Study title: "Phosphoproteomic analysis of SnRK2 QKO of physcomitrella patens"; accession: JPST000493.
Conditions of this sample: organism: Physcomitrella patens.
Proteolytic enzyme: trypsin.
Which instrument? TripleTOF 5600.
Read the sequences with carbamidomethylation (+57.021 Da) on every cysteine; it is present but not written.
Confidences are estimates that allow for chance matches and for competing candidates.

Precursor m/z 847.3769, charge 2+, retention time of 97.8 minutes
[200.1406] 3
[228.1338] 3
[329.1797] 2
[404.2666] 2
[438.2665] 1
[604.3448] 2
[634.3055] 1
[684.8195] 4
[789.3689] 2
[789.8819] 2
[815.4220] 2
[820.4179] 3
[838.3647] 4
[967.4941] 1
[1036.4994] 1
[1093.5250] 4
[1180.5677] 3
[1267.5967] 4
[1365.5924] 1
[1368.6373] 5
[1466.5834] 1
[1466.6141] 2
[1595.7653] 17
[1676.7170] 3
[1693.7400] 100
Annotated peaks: 404.2666 y3 | 604.3448 y5 | 820.4179 y7 | 967.4941 y8 | 1365.5924 y12 | 1466.6141 y13 | 228.1338 b2 | 329.1797 b3 | 1036.4994 y9-H3PO4 | 1093.5250 y10-H3PO4 | 1180.5677 y11-H3PO4 | 1267.5967 y12-H3PO4 | 634.3055 y12-H3PO4^2 | 1368.6373 y13-H3PO4 | 684.8195 y13-H3PO4^2 | 200.1406 a2 | 838.3647 prec-H2O^2 | 1693.7400 prec
Putative peptide: NLTSSGS[+79.9663]FSEAETRK
Probability correct: 0.80
Also possible: NLTSS[+79.9663]GSFSEAETRK - 0.15
Neutral mass: 1692.739 Da